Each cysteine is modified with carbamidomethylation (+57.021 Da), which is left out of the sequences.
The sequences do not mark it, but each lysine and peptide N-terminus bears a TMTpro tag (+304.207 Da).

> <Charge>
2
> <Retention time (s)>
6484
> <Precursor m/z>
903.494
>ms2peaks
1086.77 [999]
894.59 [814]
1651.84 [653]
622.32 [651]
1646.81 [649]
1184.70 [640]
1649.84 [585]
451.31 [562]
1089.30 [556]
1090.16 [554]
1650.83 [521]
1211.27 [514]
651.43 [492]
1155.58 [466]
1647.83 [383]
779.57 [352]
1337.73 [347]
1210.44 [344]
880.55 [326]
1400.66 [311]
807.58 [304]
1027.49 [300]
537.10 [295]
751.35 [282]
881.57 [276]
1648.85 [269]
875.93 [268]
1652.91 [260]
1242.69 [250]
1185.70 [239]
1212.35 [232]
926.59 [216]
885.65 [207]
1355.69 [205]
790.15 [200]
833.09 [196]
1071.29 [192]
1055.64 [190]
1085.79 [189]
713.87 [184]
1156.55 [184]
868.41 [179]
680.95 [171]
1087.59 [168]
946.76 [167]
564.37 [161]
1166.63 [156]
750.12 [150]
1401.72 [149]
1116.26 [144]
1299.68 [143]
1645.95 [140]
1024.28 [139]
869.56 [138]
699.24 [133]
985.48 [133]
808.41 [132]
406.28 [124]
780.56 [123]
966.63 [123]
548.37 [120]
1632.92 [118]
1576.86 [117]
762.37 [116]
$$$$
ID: TTDEEFQSLK (almost certain)
Modified residues: only the fixed ones
Elemental formula: C67[13C]14H130N14[15N]4O27
Intensity explained: 39%
Backbone bonds with an ion: 9 of 9
Source protein: Golgin subfamily A member 4 (GOLGA4, Q13439)
Position in protein: 1180-1189
Measured neutral mass: 1804.973 Da
Assignments: y1+ +K = 451.31, y2+ +L = 564.37, y3+ +S = 651.43, y4+ +Q = 779.57, y5+ +F = 926.59, y6+ +E = 1055.64, y7+ +E = 1184.70, y8+ +D = 1299.68, y9+ +T = 1400.66, b1+ +T = 406.28, b3+ +TD = 622.32, b4+ +E = 751.35, b5+ +E = 880.55, b6+ +F = 1027.49, b7+ +Q = 1155.58, b8+ +S = 1242.69, b9+ +L = 1355.69, y4-NH3+ = 762.37, y7-H2O+ = 1166.63, precursor-H2O++ = 894.59, y4+ isotope = 780.56, b7+ isotope = 1156.55, y7+ isotope = 1185.70, y9+ isotope = 1401.72

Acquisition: The material is from Homo sapiens. Sample conditions: strain: HEK293A; material: cells; extract: streptavidin pulldown of biotinylated proteins; multiplexed conditions: Galphaq(Q209L)-TurboID, Galphaq(wild type)-TurboID, TurboID-CaaX control. Digestion: trypsin. The spectra come from Orbitrap Fusion, and fragmentation was by CID. Expect fragment mass errors of up to 0.5 m/z.